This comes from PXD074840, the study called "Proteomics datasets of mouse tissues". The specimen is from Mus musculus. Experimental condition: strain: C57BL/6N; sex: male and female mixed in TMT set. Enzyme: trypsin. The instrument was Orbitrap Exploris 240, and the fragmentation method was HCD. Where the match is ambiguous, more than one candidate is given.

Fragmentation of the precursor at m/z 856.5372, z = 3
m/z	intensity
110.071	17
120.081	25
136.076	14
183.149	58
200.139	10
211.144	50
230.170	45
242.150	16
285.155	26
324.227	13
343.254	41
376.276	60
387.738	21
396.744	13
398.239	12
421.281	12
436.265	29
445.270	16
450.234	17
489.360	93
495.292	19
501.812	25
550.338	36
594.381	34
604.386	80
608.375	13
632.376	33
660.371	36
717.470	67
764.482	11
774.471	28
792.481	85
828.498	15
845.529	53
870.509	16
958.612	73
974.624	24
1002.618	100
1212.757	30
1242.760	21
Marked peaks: 376.276 y1 +K[TMT6plex]; 489.360 y2 +L; 604.386 y3 +D; 717.470 y4 +L; 845.529 y5 +Q; 958.612 y6 +L; 1242.760 y9 +GNI; 343.254 b1 +[TMT6plex]-L; 594.381 b4 +PPG; 792.481 b6 +PT; 1002.618 b8 +PL; 1212.757 b10 +PI; 828.498 y5-17; 774.471 b6-18; 764.482 a6; 974.624 a8; 183.149 int(PL-28); 211.144 int(PL); 242.150 int(LQ); 285.155 int(IGN); 324.227 int(LPI); 398.239 int(IIGN); 421.281 int(PLPI); 450.234 int(PPGPT); 495.292 int(PIIGN); 608.375 int(PIIGNI); 230.170 tag ion
Possible identities:
1) [TMT6plex]-LPPGPTPLPIIGNILQLDLK[TMT6plex]: 99%
Modifications: a TMT 6/10/11-plex tag on the N-terminus and a TMT 6/10/11-plex tag on K20; Chemical formula: C116[13C]8H209N25[15N]2O30; Calculated monoisotopic mass: 2566.5868 Da; Matched intensity: 79%; Observed mass: 2566.590 Da